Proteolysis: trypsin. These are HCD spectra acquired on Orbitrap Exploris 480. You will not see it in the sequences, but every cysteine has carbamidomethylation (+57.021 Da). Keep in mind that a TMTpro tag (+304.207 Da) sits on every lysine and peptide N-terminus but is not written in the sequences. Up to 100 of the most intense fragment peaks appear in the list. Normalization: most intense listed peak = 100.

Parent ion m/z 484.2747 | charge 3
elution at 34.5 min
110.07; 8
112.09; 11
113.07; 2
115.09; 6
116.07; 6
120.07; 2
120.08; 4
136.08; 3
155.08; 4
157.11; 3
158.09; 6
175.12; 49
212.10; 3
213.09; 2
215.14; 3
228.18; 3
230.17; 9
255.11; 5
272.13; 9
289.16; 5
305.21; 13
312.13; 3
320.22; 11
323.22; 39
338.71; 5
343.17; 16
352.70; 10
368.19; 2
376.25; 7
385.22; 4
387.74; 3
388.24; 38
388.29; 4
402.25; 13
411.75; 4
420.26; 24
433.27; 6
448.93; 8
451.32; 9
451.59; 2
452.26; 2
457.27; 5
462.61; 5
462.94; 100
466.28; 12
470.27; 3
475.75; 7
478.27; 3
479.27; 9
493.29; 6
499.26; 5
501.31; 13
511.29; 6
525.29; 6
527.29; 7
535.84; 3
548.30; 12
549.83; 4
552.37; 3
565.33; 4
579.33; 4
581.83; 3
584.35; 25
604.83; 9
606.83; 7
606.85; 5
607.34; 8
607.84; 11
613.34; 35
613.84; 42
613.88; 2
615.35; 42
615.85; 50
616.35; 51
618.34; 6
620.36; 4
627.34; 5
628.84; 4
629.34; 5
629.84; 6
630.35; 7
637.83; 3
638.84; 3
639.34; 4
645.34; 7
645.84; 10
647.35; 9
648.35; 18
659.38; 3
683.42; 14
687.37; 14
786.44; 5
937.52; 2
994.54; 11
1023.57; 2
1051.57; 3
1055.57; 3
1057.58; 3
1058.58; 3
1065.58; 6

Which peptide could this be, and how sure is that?
AGDRVM[+15.9949]VLNR (very strong)

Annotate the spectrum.
y(1) 175.12; y(2) 289.16; y(3) 402.25; y(4) 501.31; y(5) 648.35; y(7)++ 452.26; b(1) 376.25; b(2) 433.27; b(3) 548.30; b(4)++ 352.70; b(6)++ 475.75; b(7)++ 525.29; b(8)++ 581.83; y(1)-H2O 157.11; y(1)-NH3 158.09; y(2)-NH3 272.13; y(3)-NH3 385.22; y(5)-CH4SO 584.35; y(6)-CH4SO 683.42; y(7)-CH4SO++ 420.26; b(4)-NH3 687.37; b(5)-NH3 786.44; b(9)-H2O++ 629.84; prec-CH4SO+++ 462.94; prec-H2O+++ 478.27; immonium R-NH3 112.09; tag ion 305.21; b(9)-H2O++ M+1 630.35

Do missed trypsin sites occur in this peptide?
missed=1; after R4.

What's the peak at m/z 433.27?
m/z 433.27 = b(2); the first 2 residues (AG), charge 1+.

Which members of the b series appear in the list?
b1, b2, b3, b4, b6, b7 and b8.